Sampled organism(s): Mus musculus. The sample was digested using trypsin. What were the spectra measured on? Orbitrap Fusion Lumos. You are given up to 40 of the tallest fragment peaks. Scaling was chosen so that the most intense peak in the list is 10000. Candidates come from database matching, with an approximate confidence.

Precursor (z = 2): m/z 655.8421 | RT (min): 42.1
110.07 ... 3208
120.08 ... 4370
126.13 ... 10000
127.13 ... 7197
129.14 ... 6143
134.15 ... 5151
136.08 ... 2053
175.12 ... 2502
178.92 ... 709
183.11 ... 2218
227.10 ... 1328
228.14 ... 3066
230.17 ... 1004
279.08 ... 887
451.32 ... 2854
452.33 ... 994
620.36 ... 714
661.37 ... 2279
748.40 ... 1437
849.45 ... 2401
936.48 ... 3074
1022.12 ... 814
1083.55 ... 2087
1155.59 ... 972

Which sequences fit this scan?
1. LNFSTSPEIFR, probability 0.99

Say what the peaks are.
imm(F) (120.08), y1 (175.12), b2 (228.14), y5 (661.37), y6 (748.40), y7 (849.45), y8 (936.48), y9 (1083.55)

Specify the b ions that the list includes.
b2.